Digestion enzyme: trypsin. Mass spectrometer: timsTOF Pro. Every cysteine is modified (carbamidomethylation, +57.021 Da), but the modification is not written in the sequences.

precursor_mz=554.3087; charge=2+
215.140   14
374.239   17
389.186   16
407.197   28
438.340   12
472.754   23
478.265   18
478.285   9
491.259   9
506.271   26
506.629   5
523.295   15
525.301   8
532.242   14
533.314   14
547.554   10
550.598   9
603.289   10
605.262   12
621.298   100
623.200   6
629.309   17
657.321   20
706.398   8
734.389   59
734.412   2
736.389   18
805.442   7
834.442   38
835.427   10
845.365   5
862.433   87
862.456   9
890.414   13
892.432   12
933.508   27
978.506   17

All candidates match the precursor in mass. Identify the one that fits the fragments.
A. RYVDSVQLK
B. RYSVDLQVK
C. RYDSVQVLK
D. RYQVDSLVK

Candidate B, RYSVDLQVK. Matching b and y ions: 1 for A, 6 for B, 1 for C and 1 for D.

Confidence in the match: 0.98
Marked peaks:
* 374.239 = y3
* 389.186 = b3-H2O
* 407.197 = b3
* 472.754 = b8-NH3²⁺
* 506.271 = b4
* 603.289 = b5-H2O
* 621.298 = b5
* 734.389 = b6
* 834.442 = a7
* 862.433 = b7
* 933.508 = y8-H2O